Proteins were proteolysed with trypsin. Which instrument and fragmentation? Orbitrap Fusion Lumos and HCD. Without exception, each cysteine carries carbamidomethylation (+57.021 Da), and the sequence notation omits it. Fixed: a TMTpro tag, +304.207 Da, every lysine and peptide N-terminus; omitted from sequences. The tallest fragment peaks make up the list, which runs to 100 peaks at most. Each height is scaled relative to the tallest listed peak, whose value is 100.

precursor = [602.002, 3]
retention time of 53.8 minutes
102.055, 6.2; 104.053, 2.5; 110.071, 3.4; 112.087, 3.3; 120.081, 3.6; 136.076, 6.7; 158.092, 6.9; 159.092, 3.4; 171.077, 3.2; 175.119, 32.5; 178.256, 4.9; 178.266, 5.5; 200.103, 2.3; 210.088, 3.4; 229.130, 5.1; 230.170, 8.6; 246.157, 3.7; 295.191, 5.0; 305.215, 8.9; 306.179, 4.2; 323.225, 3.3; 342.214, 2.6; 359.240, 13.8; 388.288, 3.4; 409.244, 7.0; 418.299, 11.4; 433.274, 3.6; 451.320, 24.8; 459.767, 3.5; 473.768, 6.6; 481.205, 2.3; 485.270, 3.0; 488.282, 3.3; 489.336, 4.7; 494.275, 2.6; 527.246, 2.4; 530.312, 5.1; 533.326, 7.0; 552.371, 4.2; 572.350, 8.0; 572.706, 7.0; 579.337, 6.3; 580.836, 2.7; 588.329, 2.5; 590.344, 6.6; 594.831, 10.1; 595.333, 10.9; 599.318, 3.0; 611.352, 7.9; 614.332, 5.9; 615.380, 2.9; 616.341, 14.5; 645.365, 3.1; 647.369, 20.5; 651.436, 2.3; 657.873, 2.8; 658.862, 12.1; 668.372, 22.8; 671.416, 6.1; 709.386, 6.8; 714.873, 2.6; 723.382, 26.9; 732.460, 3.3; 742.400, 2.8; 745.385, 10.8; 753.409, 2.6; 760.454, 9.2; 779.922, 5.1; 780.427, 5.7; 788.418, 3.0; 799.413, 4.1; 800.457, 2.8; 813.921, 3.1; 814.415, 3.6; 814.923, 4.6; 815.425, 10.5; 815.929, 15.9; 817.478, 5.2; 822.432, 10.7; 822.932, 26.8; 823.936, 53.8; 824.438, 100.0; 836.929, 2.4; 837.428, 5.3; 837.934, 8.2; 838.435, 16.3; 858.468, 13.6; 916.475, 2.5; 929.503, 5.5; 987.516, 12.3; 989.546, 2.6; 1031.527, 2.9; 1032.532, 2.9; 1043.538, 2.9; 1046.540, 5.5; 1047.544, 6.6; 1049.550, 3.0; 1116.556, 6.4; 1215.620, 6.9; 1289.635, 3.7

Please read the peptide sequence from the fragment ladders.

The precursor ion (m/z 602.002, charge 3+) has a neutral mass of 1802.984 Da.

y series read C-terminus first; origin at water plus a proton (19.018):
y1 175.119: +156.101 = R
y2 246.157: +71.038 = A
y3 359.240: +113.083 = L/I
y4 488.282: +129.042 = E
y5 616.341: +128.059 = Q
y6 745.385: +129.044 = E
y7 858.468: +113.083 = L/I
y8 987.516: +129.048 = E
y9 1116.556: +129.040 = E
y10 1215.620: +99.064 = V
From the last y ion to the whole peptide (MH+): 588.37 = a gap that could be Q + R, after taking off the terminal +304.21

Start at 1.007 (a proton) and follow the b series from the N-terminus:
b1 433.274: +432.267 = Q with the terminal +304.21
b? 817.478: +384.204 = an unread stretch

Between the cleavages of b 433.274 and y 1215.620, by the precursor mass: 156.10 = R

The match is QRVEELEQELAR (calculated mass 1802.981 Da). The masses do not tell L from I, so that choice is not read from the ladders.

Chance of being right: 99%
Marked peaks:
102.055	Imm-E
112.087	Imm-R-NH3
158.092	y1-NH3+
175.119	y1+
229.130	y2-NH3+
246.157	y2+
295.191	b2++
305.215	intact tag
342.214	y3-NH3+
359.240	y3+
409.244	b4++
433.274	b1+
473.768	b5++
488.282	y4+
530.312	b6++
572.350	b2-NH3+
594.831	b7++
595.333	b7++ 13C
599.318	y5-NH3+
616.341	y5+
658.862	b8++
671.416	b3-NH3+
714.873	b9-NH3++
723.382	b9++
745.385	y6+
779.922	b10++
780.427	b10++ 13C
800.457	b4-NH3+
817.478	b4+
858.468	y7+
929.503	b5-NH3+
987.516	y8+
1116.556	y9+
1215.620	y10+